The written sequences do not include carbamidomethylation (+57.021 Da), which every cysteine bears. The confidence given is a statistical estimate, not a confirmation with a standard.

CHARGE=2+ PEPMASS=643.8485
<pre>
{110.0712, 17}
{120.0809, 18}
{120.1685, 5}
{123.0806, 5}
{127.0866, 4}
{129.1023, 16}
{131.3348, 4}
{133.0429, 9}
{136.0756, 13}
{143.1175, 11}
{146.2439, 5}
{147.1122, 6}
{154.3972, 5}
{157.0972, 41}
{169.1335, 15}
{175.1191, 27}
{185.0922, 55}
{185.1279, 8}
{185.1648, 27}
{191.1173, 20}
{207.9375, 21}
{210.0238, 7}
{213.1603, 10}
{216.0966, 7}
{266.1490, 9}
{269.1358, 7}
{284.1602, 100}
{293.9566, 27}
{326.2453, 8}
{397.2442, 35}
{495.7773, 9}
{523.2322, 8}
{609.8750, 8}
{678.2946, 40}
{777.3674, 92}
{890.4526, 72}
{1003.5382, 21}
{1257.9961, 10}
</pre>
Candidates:
1. SPVIIVCASGGAR (prob. 99%)
Modified residues: only the fixed ones | Calculated monoisotopic mass: 1285.6813 Da | Mass error: +0.9 ppm | Backbone bonds with an ion: 6 of 12 | Precursor neutral mass: 1285.682 Da | Order not fixed by the main ion series: S1-P2, C7-A12
Explained peaks:
133.0429 → imm(C(cam))
157.0972 → a2
175.1191 → y1
185.0922 → b2
185.1648 → int VI-CO
213.1603 → int VI
216.0966 → int ASG
266.1490 → b3-H2O
284.1602 → b3
326.2453 → int VII
397.2442 → b4
678.2946 → y7
777.3674 → y8
890.4526 → y9
1003.5382 → y10

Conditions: The origin of the sample is Synechococcus elongatus PCC 7942 = FACHB-805. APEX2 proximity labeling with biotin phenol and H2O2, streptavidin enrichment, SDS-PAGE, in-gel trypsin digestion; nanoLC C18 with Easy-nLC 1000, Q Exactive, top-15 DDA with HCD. Recorded for this sample: strain: PCC 7942; material: cells; genotype: sucrose export strain (CscB-SPS); extract: streptavidin-enriched biotinylated proteins; comparison: ManS-APEX2 bait versus parent strain without fusion. Proteins were digested with trypsin. Recorded on Q Exactive. Peaks come from MaxQuant's processed lists, in which most multiply charged fragments are given as 1+.